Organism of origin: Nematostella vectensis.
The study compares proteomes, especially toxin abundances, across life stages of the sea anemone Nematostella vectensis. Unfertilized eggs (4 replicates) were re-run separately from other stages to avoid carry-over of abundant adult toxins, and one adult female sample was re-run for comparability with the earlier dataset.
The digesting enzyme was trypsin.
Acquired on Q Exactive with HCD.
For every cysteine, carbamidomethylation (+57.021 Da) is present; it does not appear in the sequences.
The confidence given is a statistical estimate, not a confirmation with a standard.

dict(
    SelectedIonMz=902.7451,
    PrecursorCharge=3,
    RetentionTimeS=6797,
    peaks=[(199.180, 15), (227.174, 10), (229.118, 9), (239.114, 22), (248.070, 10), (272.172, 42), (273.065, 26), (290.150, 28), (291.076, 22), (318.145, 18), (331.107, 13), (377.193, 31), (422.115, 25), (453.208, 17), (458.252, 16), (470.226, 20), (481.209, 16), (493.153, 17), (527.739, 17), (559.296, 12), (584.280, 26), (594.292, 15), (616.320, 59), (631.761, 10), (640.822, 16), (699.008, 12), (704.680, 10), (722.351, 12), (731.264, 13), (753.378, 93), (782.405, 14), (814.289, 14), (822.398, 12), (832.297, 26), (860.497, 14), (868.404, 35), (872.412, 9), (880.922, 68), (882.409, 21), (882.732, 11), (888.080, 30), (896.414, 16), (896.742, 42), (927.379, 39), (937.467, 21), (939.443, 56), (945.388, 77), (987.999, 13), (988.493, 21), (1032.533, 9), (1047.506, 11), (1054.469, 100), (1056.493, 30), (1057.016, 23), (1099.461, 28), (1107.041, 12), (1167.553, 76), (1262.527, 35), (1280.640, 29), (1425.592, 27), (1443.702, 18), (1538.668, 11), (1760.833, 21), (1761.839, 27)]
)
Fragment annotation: 272.172 y2 | 458.252 y3 | 559.296 y4 | 616.320 y5 | 753.378 y6 | 377.193 y6^2 | 868.404 y7 | 939.443 y8 | 470.226 y8^2 | 1054.469 y9 | 527.739 y9^2 | 1167.553 y10 | 584.280 y10^2 | 1280.640 y11 | 640.822 y11^2 | 1443.702 y12 | 722.351 y12^2 | 1760.833 y15 | 880.922 y15^2 | 937.467 y16^2 | 1107.041 y19^2 | 872.412 y15-17^2 | 1047.506 y18-18^2 | 248.070 a2 | 896.742 precursor-18^3 | 199.180 int(LL-28) | 227.174 int(LL) | 229.118 int(LD) | 239.114 int(TH) | 318.145 int(PGY) | 481.209 int(PGYY) | 594.292 int(PGYYL) | 1761.839 y15 iso1
Peptide: (fo)-SCM(ox)ATHTLPGYYLLDADHGTWPR
Match confidence: very low
Other possibilities: S(fo)CM(ox)ATHTLPGYYLLDADHGTWPR (very low); SCM(ox)AT(fo)HTLPGYYLLDADHGTWPR (very low)